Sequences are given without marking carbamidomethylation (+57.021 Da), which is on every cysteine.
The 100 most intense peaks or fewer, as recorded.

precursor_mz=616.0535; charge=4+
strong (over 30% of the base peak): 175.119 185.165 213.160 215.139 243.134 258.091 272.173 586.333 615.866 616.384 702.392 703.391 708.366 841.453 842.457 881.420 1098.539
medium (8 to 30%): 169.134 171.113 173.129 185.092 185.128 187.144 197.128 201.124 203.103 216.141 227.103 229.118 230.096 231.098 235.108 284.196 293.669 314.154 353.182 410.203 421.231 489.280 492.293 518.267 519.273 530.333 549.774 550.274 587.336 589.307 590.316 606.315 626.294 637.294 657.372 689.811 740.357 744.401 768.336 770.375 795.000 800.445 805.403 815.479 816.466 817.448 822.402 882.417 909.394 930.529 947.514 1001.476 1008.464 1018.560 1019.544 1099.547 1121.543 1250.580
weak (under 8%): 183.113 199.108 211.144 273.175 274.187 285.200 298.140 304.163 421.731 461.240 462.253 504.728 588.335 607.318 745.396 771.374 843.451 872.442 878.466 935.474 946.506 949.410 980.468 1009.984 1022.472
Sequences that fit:
1. LEVTDAEHAFHLPCPSAPSQVR, near certain, 99%
Modifications: only the fixed ones
Elemental formula: C107H165N31O34S
Theoretical neutral mass: 2460.1856 Da
Mass error: -0.3 ppm
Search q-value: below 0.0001
Protein: Aminopeptidase N (MXAN_0644, Q1DEL1)
Residues: 512-533
Organism: Myxococcus xanthus
Neutral mass: 2460.185 Da
Residues whose order the peaks leave open: L1-E2, V3-T4, D5-H11, S19-Q20
Peak assignments:
175.119 y1
274.187 y2
489.280 y4
586.333 y5
293.669 y5^2
657.372 y6
744.401 y7
841.453 y8
421.231 y8^2
1001.476 y9
1098.539 y10
549.774 y10^2
606.315 y11^2
1009.984 y18^2
740.357 y20^3
243.134 b2
1250.580 b11
215.139 a2
353.182 PSAP internal
216.141 a2 isotope
421.731 y8^2 isotope
550.274 y10^2 isotope
587.336 y5 isotope
588.335 y5 2nd isotope
842.457 y8 isotope
1099.547 y10 isotope

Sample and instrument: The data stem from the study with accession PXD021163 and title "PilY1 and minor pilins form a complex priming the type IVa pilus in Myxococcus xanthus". Origin (species): Myxococcus xanthus DK 1622. The digest was prepared with trypsin. Which instrument? Q Exactive.